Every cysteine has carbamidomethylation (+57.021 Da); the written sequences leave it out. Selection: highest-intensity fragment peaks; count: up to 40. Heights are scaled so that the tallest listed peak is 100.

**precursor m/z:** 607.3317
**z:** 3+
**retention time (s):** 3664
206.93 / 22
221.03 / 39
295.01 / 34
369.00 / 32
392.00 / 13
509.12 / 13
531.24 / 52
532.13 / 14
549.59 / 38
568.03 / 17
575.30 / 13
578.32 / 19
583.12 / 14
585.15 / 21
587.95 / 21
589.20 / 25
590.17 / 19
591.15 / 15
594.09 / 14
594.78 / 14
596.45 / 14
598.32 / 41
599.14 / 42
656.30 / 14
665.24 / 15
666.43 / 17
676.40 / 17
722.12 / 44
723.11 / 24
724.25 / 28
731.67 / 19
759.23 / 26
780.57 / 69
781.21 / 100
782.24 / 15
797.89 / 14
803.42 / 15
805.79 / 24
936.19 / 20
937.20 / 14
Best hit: FKPCIIPLEGGVASGFK (prob. 55%) or FKPCILPLEGGVASGFK (prob. 25%)
The I/L forms fit the peaks equally well.
Explained peaks (best match): y5 at 509.12 | y7 at 665.24 | y11^2 at 531.24 | y12^2 at 587.95 | y14^2 at 724.25 | b6 at 759.23 | b9^2 at 549.59 | b10^2 at 578.32 | b12^2 at 656.30

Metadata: Proteins were subjected to digestion with trypsin. The fragmentation method was CID. Fragment tolerance: 0.5 m/z.